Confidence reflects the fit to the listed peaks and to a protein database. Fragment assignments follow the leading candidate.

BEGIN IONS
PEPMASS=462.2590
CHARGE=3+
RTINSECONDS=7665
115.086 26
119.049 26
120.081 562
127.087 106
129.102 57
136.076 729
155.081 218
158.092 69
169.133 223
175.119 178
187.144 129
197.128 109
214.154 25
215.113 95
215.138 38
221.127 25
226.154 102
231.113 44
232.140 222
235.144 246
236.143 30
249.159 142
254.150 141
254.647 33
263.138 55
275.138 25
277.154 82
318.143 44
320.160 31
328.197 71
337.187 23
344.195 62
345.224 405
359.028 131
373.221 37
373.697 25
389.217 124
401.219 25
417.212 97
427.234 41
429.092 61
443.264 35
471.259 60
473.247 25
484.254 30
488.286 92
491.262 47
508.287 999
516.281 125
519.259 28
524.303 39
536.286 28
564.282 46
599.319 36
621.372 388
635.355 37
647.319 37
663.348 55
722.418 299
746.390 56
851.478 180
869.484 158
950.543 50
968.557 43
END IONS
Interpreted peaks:
175.119	y1
232.140	y2
345.224	y3
508.287	y4
254.647	y4²⁺
621.372	y5
722.418	y6
869.484	y7
968.557	y8
263.138	b2
320.160	b3
417.212	b4
516.281	b5
663.348	b6
158.092	y1-NH3
215.113	y2-NH3
328.197	y3-NH3
491.262	y4-NH3
851.478	y7-H2O
950.543	y8-H2O
524.303	y9-H2O²⁺
746.390	b7-H2O
235.144	a2
389.217	a4
488.286	a5
635.355	a6
127.087	int. GP-CO
155.081	int. GP
169.133	int. PV-CO
187.144	int. TL-CO
197.128	int. PV
215.138	int. TL
249.159	int. LY-CO
254.150	int. GPV
277.154	int. LY
318.143	int. YGP
344.195	int. PVF
401.219	int. GPVF
120.081	F immonium
136.076	Y immonium
Ranking:
  VYGPVFTLYLGR [secure, 99%]
Mods: none
Chemical formula: C68H101N15O16
Precursor mass error: +0.1 ppm
Explained intensity: 87%
Cleavages seen: 10 of 11
Residues the ladder does not order: V1-Y2

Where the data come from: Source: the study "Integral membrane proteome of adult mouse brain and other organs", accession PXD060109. The sample was taken from Mus musculus. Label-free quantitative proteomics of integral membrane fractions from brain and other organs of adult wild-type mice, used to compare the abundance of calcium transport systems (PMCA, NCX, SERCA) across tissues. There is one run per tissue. Conditions of this sample: genotype: wild type; material: intestine; extract: integral membrane fraction (carbonate-extracted); time: adult. The proteins had been digested by trypsin.